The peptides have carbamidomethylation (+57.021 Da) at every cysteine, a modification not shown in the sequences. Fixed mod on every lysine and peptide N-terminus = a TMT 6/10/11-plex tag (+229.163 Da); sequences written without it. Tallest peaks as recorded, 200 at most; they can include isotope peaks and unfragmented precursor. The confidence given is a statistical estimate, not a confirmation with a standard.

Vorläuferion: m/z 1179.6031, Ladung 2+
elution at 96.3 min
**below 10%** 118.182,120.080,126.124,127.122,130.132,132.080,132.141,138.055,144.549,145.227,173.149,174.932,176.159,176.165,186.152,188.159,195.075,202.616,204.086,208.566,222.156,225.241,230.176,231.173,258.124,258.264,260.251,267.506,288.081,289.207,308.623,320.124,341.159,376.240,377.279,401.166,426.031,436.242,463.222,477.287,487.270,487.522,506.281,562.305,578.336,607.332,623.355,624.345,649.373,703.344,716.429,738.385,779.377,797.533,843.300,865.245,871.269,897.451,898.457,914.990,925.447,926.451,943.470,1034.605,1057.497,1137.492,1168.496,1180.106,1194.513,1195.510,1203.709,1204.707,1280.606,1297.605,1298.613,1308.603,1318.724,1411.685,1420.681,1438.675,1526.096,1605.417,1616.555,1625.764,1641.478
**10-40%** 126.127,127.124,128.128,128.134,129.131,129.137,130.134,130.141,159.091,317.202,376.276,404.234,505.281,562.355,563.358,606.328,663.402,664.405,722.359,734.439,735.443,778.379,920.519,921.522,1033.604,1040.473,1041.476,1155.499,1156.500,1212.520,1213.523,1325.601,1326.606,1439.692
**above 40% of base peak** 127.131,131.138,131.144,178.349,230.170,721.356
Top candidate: SSTTN[Deamidated]GFDDGIIWATWK (confident, 99%)
PTMs: deamidation on N5; Calculated mass: 2357.1945 Da; Precursor mass error: -1.2 ppm; Backbone bonds with an ion: 16 of 16; Species: Mus musculus; Order not shown by the fragments: none
Interpreted peaks: 376.276 -> y1; 562.355 -> y2; 663.402 -> y3; 734.439 -> y4; 920.519 -> y5; 1033.604 -> y6; 1203.709 -> y8; 1318.724 -> y9; 317.202 -> b1; 404.234 -> b2; 505.281 -> b3; 606.328 -> b4; 721.356 -> b5; 778.379 -> b6; 925.447 -> b7; 1040.473 -> b8; 1155.499 -> b9; 1212.520 -> b10; 1325.601 -> b11; 716.429 -> y4-H2O; 487.270 -> b3-H2O; 703.344 -> b5-H2O; 1137.492 -> b9-H2O; 1194.513 -> b10-H2O; 1420.681 -> b12-H2O; 289.207 -> a1; 376.240 -> a2; 477.287 -> a3; 578.336 -> a4; 897.451 -> a7; 1297.605 -> a11; 258.124 -> int WA; 288.081 -> int DDG; 320.124 -> int N[Deamidated]GF; 401.166 -> int DDGI; 120.080 -> immonium F; 159.091 -> immonium W; 230.170 -> cleaved tag; 126.124 -> reporter ion; 126.127 -> reporter ion; 127.122 -> reporter ion; 127.124 -> reporter ion; 127.131 -> reporter ion; 128.128 -> reporter ion; 128.134 -> reporter ion; 129.131 -> reporter ion; 129.137 -> reporter ion; 130.132 -> reporter ion; 130.134 -> reporter ion; 130.141 -> reporter ion; 131.138 -> reporter ion; 131.144 -> reporter ion; 132.141 -> reporter ion iso1; 231.173 -> cleaved tag iso1; 377.279 -> y1 iso1; 506.281 -> b3 iso1; 563.358 -> y2 iso1; 607.332 -> b4 iso1; 664.405 -> y3 iso1; 722.359 -> b5 iso1; 735.443 -> y4 iso1; 779.377 -> b6 iso1; 898.457 -> a7 iso1; 921.522 -> y5 iso1; 926.451 -> b7 iso1; 1034.605 -> y6 iso1; 1041.476 -> b8 iso1; 1156.500 -> b9 iso1; 1195.510 -> b10-H2O iso1; 1204.707 -> y8 iso1; 1213.523 -> b10 iso1; 1298.613 -> a11 iso1; 1326.606 -> b11 iso1

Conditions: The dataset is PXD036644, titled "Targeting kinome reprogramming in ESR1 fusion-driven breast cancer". The study's record names Homo sapiens and Mus musculus. Sample conditions: material: patient-derived xenograft tumor; clinical group: ER-positive breast cancer; fraction: 05. Proteolysis was carried out with trypsin. Instrument: LTQ Orbitrap (fragmentation by HCD).